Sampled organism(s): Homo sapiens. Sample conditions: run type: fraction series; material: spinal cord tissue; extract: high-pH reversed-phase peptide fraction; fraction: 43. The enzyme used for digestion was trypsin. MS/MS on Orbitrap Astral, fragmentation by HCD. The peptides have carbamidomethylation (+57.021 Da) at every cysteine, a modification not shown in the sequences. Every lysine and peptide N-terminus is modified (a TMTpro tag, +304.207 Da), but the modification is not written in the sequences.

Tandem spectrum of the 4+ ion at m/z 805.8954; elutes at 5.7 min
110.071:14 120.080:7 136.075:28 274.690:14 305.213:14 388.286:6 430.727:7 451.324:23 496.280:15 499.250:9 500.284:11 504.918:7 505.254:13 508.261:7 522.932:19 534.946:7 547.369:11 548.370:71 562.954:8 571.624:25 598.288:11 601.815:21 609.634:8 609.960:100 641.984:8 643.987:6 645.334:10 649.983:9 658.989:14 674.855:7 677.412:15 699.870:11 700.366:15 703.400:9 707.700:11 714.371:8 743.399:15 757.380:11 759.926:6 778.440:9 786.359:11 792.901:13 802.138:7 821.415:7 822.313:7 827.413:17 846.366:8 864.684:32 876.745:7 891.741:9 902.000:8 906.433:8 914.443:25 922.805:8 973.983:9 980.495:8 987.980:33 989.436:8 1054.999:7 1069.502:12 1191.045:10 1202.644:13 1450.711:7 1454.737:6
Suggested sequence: TRDEALPDSHSAQDFYENYEPK [99%]
Molecular formula: C129[13C]14H212N32[15N]4O48
Precursor mass error: -2.5 ppm
Share of listed intensity explained: 56%
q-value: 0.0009
Stretches of unproven order: T1-D8, H10-S11, E17-N18
Annotated peaks:
110.071 14 immonium H
120.080 7 immonium F
136.075 28 immonium Y
274.690 14 y2++
305.213 14 tag ion
388.286 6 ?
430.727 7 b5-NH3++
451.324 23 y1
496.280 15 ?
499.250 9 ?
500.284 11 ?
504.918 7 ?
505.254 13 b11+++
508.261 7 ?
522.932 19 ?
534.946 7 ?
547.369 11 ?
548.370 71 y2
562.954 8 ?
571.624 25 b13+++
598.288 11 ?
601.815 21 b8++
609.634 8 ?
609.960 100 b14+++
641.984 8 ?
643.987 6 ?
645.334 10 b9++
649.983 9 ?
658.989 14 b15+++
674.855 7 ?
677.412 15 y3
699.870 11 ?
700.366 15 ?
703.400 9 ?
707.700 11 ?
714.371 8 ?
743.399 15 ?
757.380 11 b11++
759.926 6 ?
778.440 9 ?
786.359 11 ?
792.901 13 b12++
802.138 7 ?
821.415 7 ?
822.313 7 ?
827.413 17 ?
846.366 8 ?
864.684 32 ?
876.745 7 ?
891.741 9 b20+++
902.000 8 ?
906.433 8 ?
914.443 25 b14++
922.805 8 ?
973.983 9 ?
980.495 8 ?
987.980 33 b15++
989.436 8 ?
1054.999 7 ?
1069.502 12 b16++
1191.045 10 b18++
1202.644 13 b8
1450.711 7 ?
1454.737 6 ?